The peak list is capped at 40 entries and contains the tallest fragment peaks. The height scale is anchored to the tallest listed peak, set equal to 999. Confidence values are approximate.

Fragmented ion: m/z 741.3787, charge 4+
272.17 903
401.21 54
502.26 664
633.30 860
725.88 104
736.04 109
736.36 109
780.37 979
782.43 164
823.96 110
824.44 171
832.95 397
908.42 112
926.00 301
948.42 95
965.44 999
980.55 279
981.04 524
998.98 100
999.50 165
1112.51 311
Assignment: ALLDKHMGDKDLLLTWFGQFMTEPR - 90%
Modified residues: none; Molecular formula: C135H208N34O37S2; Precursor error: -0.8 ppm; Backbone bonds with an ion: 11 of 24; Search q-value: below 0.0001; Protein match: JmjC domain-containing protein (PP_4017, Q88FR6); Organism: Pseudomonas putida; Residues whose order the peaks leave open: A1-L13, P24-R25
Ion assignments:
y2+	272.17
y3+	401.21
y4+	502.26
y5+	633.30
b13++	725.88
y6+	780.37
b14++	782.43
b15-NH3++	824.44
b15++	832.95
y7+	908.42
b16++	926.00
y8-NH3+	948.42
y8+	965.44
y9+	1112.51

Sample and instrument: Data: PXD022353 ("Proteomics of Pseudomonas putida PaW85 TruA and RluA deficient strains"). Origin (species): Pseudomonas putida KT2440. Conditions of this sample: strain: PaW85 (KT2440 isogenic); material: whole cells; genotype: wild type; medium: M9 glucose + casamino acids; time: mid-log phase. The enzyme used for digestion was trypsin. The peptides were measured on LTQ Orbitrap XL.